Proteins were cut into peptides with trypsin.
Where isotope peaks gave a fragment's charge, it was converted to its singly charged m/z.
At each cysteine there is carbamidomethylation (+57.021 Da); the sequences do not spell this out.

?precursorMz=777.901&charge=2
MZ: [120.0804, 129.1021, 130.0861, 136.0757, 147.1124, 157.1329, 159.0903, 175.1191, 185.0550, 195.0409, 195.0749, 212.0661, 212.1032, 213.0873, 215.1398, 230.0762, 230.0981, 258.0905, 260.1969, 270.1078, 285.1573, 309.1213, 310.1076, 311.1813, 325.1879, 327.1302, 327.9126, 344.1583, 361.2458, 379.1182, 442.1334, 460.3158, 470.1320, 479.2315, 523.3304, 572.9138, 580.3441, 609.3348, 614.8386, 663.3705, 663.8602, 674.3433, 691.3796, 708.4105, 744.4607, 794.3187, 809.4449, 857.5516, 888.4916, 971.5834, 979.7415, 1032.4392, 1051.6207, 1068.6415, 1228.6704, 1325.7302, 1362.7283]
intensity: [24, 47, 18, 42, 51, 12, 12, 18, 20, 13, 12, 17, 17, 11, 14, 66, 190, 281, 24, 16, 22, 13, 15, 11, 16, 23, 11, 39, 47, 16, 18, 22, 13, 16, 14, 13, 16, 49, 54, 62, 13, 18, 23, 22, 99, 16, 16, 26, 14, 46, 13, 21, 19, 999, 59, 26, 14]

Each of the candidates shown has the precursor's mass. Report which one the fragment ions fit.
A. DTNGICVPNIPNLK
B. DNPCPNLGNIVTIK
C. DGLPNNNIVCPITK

B, that is, DNPCPNLGNIVTIK. Ion types: b and y; matched: 2 for A, 14 for B and 2 for C.

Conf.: near certain, 99%
Peak annotations: 1068.6415 -> y10, 258.0905 -> int PC, 230.0981 -> int PC-CO, 744.4607 -> y7, 230.0762 -> b2, 663.3705 -> y12++, 1228.6704 -> y11, 614.8386 -> y11++, 147.1124 -> y1, 609.3348 -> int PNLGNI, 361.2458 -> y3, 129.1021 -> y1-H2O, 971.5834 -> y9, 1325.7302 -> y12, 857.5516 -> y8, 260.1969 -> y2, 327.1302 -> b3, 285.1573 -> int NLG, 460.3158 -> y4, 1051.6207 -> y10-NH3, 130.0861 -> y1-NH3, 212.0661 -> b2-H2O, 212.1032 -> int NP, 794.3187 -> b7-NH3, 325.1879 -> int PNL, 310.1076 -> b3-NH3, 215.1398 -> int TI, 309.1213 -> b3-H2O, 470.1320 -> b4-NH3